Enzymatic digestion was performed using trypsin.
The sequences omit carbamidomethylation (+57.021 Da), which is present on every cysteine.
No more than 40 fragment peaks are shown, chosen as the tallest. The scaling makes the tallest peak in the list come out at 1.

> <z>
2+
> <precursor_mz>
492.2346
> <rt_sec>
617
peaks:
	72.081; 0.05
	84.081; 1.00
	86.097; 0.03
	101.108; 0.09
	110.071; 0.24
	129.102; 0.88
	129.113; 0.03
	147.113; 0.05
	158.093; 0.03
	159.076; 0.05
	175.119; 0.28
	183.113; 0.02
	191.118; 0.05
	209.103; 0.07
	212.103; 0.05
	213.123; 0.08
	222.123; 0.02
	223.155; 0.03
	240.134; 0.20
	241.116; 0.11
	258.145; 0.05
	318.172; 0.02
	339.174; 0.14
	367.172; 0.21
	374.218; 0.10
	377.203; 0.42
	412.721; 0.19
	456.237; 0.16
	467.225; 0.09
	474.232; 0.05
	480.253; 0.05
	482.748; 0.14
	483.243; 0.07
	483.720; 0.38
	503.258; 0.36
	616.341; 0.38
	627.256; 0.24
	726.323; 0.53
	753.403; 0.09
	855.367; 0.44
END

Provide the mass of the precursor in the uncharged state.
Taking the proton mass 1.00728 off the m/z and then multiplying by 2 gives 982.455 Da.

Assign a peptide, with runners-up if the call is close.
KEVCYER - 99%

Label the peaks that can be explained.
y1 at 175.119 | y3 at 467.225 | y4 at 627.256 | y5 at 726.323 | y6 at 855.367 | b2 at 258.145 | y1-NH3 at 158.093 | b2-H2O at 240.134 | b2-NH3 at 241.116 | a1 at 101.108 | precursor-NH3++ at 483.720 | Imm-V at 72.081 | Imm-K-NH3 at 84.081 | Imm-R at 129.113

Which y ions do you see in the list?
y1, y3, y4, y5 and y6.

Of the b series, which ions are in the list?
b2.

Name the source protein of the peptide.
Pancreatic triacylglycerol lipase (PNLIP, P16233, Homo sapiens), residues 17 to 23; number of other genes with the same peptide: 1.

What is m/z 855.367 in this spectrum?
The peak at m/z 855.367 comes from y6, that is, the last 6 residues (EVCYER), charge 1+.